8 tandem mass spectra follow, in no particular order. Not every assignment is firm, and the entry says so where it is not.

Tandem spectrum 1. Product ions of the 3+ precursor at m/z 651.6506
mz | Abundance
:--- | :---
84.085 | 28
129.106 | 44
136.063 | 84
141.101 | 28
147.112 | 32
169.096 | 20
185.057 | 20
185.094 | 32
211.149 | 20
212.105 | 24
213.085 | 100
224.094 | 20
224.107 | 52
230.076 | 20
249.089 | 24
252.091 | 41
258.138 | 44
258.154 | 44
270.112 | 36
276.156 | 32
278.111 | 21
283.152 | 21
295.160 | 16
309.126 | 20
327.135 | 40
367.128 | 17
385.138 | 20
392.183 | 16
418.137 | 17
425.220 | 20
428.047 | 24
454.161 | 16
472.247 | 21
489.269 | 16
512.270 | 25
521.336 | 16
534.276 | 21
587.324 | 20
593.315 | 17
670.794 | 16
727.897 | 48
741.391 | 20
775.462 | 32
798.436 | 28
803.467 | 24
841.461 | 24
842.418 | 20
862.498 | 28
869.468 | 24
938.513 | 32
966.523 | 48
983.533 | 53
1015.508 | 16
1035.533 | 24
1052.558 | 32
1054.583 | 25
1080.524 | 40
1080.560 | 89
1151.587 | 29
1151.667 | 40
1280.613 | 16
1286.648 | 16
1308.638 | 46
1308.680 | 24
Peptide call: DGPDNPANGPRPLYNVEK (prob. 90%)
Marked peaks: 147.11 [y1]; 270.11 [b3]; 276.16 [y2]; 367.13 [b4-H2O]; 385.14 [b4]; 472.25 [y4-NH3]; 489.27 [y4]; 727.90 [y13++]; 842.42 [y15++]

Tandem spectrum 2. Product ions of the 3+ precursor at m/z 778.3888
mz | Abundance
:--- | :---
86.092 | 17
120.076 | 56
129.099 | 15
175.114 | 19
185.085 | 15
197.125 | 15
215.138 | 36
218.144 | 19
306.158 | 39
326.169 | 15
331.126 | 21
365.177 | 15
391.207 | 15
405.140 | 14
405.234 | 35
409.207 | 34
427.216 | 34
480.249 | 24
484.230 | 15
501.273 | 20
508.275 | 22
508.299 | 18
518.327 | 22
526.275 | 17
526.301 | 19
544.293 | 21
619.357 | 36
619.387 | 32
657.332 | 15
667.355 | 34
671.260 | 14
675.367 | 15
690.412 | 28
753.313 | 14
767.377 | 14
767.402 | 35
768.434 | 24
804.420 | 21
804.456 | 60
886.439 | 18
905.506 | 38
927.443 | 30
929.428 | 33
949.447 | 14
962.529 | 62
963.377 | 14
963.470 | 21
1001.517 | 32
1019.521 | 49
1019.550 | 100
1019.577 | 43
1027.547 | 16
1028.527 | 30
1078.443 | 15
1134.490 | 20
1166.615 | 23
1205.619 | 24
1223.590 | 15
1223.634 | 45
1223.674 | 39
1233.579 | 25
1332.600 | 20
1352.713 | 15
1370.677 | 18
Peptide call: ELTTVMSNSFGFGGTNATLVMR (prob. 90%)
Marked peaks: 215.14 [a2]; 306.16 [y2]; 326.17 [b3-H2O]; 405.23 [y3]; 427.22 [b4-H2O]; 501.27 [y10-H2O++]; 544.29 [b5]; 619.36 [y5]; 657.33 [b6-H2O]; 1001.52 [y10-H2O]; 1019.52 [y10]; 1166.62 [y11]; 1205.62 [y12-H2O]; 1223.63 [y12]; 1370.68 [y13]

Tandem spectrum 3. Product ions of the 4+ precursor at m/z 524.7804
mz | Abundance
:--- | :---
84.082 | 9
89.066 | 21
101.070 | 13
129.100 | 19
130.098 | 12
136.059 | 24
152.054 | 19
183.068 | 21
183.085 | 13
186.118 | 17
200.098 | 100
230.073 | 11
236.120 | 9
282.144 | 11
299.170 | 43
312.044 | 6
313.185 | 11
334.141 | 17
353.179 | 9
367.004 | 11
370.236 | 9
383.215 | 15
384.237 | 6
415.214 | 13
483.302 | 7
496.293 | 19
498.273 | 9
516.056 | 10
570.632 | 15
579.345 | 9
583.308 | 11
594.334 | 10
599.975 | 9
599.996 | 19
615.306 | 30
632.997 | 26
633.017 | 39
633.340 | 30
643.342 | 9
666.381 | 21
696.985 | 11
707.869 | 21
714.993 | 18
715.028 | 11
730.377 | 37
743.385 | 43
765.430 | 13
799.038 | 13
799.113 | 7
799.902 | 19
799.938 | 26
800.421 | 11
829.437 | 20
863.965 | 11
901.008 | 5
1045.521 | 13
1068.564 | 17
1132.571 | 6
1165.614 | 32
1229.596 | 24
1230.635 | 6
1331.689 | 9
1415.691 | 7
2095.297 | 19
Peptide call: AQVAQIAGKPSSEVSM(+15.99)IHAR (prob. 99%)
Marked peaks: 84.08 [K-NH3 immonium]; 282.14 [b3-NH3]; 299.17 [b3]; 353.18 [b4-NH3]; 383.22 [y3]; 415.21 [y7++]; 496.29 [y4]; 498.27 [b5]; 583.31 [y11-CH4SO++]; 594.33 [b6-NH3]; 599.98 [y17+++]; 615.31 [y11++]; 633.00 [y18+++]; 643.34 [y5]; 707.87 [y13++]; 730.38 [y6]; 743.39 [y14++]; 799.94 [y15++]; 829.44 [y7]; 863.97 [y16++]; 1045.52 [y9]; 1229.60 [y11]

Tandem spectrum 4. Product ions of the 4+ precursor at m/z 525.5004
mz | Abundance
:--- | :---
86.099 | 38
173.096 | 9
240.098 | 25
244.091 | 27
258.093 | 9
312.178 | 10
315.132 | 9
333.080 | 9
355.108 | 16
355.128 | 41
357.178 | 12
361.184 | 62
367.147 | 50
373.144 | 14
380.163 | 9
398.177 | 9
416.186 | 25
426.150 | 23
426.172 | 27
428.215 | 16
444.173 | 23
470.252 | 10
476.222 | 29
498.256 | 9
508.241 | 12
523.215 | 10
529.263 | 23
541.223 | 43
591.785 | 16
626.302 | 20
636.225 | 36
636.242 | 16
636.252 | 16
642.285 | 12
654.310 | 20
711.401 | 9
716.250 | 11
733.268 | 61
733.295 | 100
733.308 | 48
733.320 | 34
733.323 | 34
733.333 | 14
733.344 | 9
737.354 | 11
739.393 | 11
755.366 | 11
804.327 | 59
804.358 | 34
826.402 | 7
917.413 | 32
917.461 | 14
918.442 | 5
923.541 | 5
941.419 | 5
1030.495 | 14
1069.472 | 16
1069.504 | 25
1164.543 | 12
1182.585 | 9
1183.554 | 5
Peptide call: EQDAPITADQLLAPC(+57.02)DGER (prob. 99%)
Marked peaks: 86.10 [L/I immonium]; 240.10 [b2-H2O]; 258.09 [PC(+57.02) internal]; 315.13 [QDA internal]; 355.13 [b3-H2O]; 357.18 [DQL internal]; 361.18 [y3]; 367.15 [y6++]; 428.22 [ADQL internal]; 444.17 [b4]; 498.26 [PITAD internal]; 523.22 [b5-H2O]; 541.22 [b5]; 636.24 [y5]; 654.31 [b6]; 733.30 [y6]; 737.35 [b7-H2O]; 755.37 [b7]; 804.33 [y7]; 826.40 [b8]; 917.41 [y8]; 941.42 [b9]; 1030.50 [y9]; 1069.47 [b10]; 1164.54 [b11-H2O]; 1182.59 [b11]

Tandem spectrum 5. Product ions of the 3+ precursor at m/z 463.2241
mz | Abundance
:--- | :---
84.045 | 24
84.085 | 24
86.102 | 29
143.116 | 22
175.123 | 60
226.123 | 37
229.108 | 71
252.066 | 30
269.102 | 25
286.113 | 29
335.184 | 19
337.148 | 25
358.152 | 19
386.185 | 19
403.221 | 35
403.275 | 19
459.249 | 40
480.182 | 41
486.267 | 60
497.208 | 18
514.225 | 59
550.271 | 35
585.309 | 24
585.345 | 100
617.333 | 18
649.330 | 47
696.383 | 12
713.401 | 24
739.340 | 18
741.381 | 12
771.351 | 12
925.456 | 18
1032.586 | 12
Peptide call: NNGIDPQVM(+15.99)VER (prob. 90%)
Marked peaks: 84.05 [E-H2O immonium]; 286.11 [b3]; 486.27 [y4-CH4SO]; 497.21 [b5-NH3]; 514.23 [b5]; 550.27 [y4]; 649.33 [y5]; 739.34 [b7]

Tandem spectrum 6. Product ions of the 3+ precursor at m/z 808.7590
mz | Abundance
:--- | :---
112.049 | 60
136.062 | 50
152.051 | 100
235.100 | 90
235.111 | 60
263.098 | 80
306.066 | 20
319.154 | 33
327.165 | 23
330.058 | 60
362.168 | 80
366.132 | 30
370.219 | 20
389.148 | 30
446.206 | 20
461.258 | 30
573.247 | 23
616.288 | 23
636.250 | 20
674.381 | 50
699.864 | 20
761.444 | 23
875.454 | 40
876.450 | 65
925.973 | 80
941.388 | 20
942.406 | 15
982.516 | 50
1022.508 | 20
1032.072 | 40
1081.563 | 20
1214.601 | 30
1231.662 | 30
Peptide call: DFVVLTGNAYLQQVDSNIKGDK (prob. 90%)
Marked peaks: 235.11 [a2]; 263.10 [b2]; 362.17 [b3]; 674.38 [y6]; 875.45 [y16++]; 876.45 [y8]; 925.97 [y17++]; 982.52 [y18++]; 1081.56 [y20++]; 1214.60 [y11-NH3]

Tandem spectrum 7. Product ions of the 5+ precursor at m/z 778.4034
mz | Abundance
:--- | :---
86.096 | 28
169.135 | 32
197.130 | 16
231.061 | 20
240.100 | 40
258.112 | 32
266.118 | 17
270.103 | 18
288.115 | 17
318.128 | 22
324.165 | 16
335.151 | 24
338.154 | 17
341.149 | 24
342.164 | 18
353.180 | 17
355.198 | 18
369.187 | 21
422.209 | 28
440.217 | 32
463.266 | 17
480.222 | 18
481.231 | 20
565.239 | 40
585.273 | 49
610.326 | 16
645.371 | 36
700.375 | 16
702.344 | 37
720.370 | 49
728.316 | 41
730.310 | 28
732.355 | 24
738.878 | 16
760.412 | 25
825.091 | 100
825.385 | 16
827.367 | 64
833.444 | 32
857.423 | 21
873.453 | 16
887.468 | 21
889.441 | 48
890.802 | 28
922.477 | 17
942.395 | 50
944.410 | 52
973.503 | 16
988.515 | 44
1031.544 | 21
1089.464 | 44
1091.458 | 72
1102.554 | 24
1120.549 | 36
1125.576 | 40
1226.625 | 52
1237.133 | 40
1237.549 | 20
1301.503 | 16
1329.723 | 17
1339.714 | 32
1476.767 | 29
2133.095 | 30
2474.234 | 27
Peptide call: EQLSYVIGTEVPVPGGEASAIQSVHITHVEDAANTLR (prob. 90%)
Marked peaks: 86.10 [L/I immonium]; 169.14 [VP-CO internal]; 197.13 [VP internal]; 240.10 [b2-H2O]; 258.11 [b2]; 341.15 [PGGE internal]; 353.18 [b3-H2O]; 440.22 [b4-H2O]; 645.37 [y6]; 702.34 [b6-H2O]; 720.37 [b6]; 738.88 [y13++]; 760.41 [y7]; 825.09 [y24+++]; 833.44 [b7]; 873.45 [b8-NH3]; 887.47 [y16-NH3++]; 889.44 [y8]; 973.50 [b9-H2O]; 988.52 [y9]; 1031.54 [y19++]; 1102.55 [b10-H2O]; 1120.55 [b10]; 1125.58 [y10]; 1226.63 [y11]; 1237.13 [y24++]; 1339.71 [y12]; 1476.77 [y13]; 2133.10 [y20]

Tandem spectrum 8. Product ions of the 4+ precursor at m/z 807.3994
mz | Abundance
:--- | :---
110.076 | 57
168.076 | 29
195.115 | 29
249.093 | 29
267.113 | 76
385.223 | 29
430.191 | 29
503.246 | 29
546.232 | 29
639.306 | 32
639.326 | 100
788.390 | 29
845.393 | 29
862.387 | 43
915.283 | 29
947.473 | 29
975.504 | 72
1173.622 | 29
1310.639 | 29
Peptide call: NDNQLAM(+15.99)LFTLANLFRADQM(+15.99)IRQWER (prob. 60%); something else (prob. 40%)
Marked peaks: 639.31 [y9++]; 975.50 [b17++]

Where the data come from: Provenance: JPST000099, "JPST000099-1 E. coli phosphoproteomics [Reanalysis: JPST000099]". Sample species: Escherichia coli. Cleaved with trypsin. The mass spectrometer was TripleTOF 5600.